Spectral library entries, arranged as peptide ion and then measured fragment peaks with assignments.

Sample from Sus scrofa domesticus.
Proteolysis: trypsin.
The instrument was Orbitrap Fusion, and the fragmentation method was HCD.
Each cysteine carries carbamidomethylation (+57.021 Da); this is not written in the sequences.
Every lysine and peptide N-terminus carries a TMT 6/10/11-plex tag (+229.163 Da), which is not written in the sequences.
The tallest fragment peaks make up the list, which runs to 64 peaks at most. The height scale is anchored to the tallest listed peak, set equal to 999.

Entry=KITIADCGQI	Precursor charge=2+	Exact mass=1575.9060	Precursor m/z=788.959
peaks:
133.043:43 = Imm-C(cam),
169.060:51,
173.149:37,
173.492:645,
173.501:49,
175.118:100,
186.087:86,
197.128:66,
230.169:311 = cleaved tag,
242.150:100 = y2-H2O+,
243.133:120 = y2-NH3+,
248.180:43,
276.064:68,
280.221:73,
294.217:80,
300.154:43 = y3-NH3+,
331.218:42,
336.761:40,
346.117:57 = CGQ internal,
350.759:53,
359.212:50,
379.269:60,
387.286:83,
401.283:308,
443.827:131,
457.325:57,
457.825:245,
475.345:35,
493.343:230 = b5++,
529.317:42,
550.857:999 = b6++,
562.663:57,
585.869:53,
587.427:197 = b1+,
613.878:65,
616.874:244,
630.872:221 = b7++,
632.354:49,
659.383:169 = b8++,
667.895:345,
672.518:42 = a2+,
700.510:66 = b2+,
709.413:191,
723.412:180 = b9++,
723.909:242 = b9++ M+1,
732.416:56,
732.922:65,
779.952:48 = precursor-H2O++,
780.450:70 = precursor-NH3++,
784.608:47,
801.559:197 = b3+,
914.640:109 = b4+,
943.579:76,
947.432:149,
985.683:71 = b5+,
1046.502:110,
1100.021:37,
1100.704:148 = b6+,
1147.842:37,
1220.577:100,
1255.971:38,
1263.062:39,
1317.750:51 = b8+,
1423.667:47
//
Match probability: 99%

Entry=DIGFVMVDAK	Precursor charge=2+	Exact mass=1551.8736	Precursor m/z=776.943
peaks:
120.081:101 = Imm-F,
136.076:39,
173.149:79,
173.487:130,
173.496:462,
175.119:66,
176.159:53,
186.153:37,
188.159:79,
229.167:38,
230.170:999 = cleaved tag,
248.181:99,
272.135:41,
273.212:124,
301.244:160,
329.239:157,
345.197:768 = b1+,
376.275:261 = y1+,
414.327:32,
430.286:162 = a2+,
435.206:38 = GFVM internal,
442.322:103,
447.313:765 = y2+,
447.346:52,
458.281:176 = b2+,
471.310:32,
502.251:36,
513.359:78,
515.302:295 = b3+,
540.821:36,
562.293:41,
562.339:224 = y3+,
584.181:44,
604.341:181,
614.407:41,
634.376:191 = a4+,
661.405:144 = y4+,
662.370:470 = b4+,
685.444:58,
700.385:33,
700.580:37,
733.443:80 = a5+,
761.438:417 = b5+,
767.433:50,
767.938:66 = precursor-H2O++,
792.446:228 = y5+,
797.175:37,
891.514:101 = y6+,
892.479:249 = b6+,
947.530:54,
991.544:69 = b7+,
1038.523:33,
1095.604:121 = y8+,
1106.573:239 = b8+,
1109.550:58,
1110.557:68,
1177.611:38 = b9+,
1195.627:32,
1208.684:45 = y9+,
1222.644:65,
1323.696:50,
1393.738:43,
1394.751:94,
1395.749:205
//
Match probability: 99%